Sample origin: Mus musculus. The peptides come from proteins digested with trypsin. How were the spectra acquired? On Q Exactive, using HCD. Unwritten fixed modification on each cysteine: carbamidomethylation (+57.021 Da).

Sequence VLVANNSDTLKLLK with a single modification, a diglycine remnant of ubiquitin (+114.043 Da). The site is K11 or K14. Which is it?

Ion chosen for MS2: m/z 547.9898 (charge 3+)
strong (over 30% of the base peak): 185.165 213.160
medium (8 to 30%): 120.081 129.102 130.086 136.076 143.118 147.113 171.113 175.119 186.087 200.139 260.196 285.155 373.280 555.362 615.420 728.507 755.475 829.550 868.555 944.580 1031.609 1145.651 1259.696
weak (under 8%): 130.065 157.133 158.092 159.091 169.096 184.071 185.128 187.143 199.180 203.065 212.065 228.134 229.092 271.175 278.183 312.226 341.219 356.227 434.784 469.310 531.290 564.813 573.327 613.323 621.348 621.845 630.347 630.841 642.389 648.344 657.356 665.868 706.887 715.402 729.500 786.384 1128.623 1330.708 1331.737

Agreement with y1+ at 147.113, y2+ at 260.196 and y3+ at 373.280 is found for K11 but not for K14. VLVANNSDTLK(+114.04)LLK, with K11 as the site.

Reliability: 0.99
Assigned peaks: 185.165 a2+; 213.160 b2+; 143.118 internal-VA-CO; 147.113 y1+; 1031.609 y8+; 944.580 y7+; 829.550 y6+; 373.280 y3+; 171.113 internal-VA; 129.102 y1-H2O+; 260.196 y2+; 615.420 y4+; 1145.651 y9+; 130.086 y1-NH3+; 1259.696 y10+; 728.507 y5+; 285.155 internal-VAN; 186.087 internal-AN; 621.845 y10-NH3++; 715.402 y12++; 657.356 y11-NH3++; 630.347 y10++; 229.092 internal-NN; 573.327 y9++; 469.310 internal-LK(+114.04)L; 356.227 internal-LK(+114.04); 1128.623 y9-NH3+; 706.887 y12-NH3++; 312.226 b3+; 158.092 internal-AN-CO; 203.065 internal-SD; 665.868 y11++; 187.143 y3++; 564.813 y9-NH3++; 621.348 y10-H2O++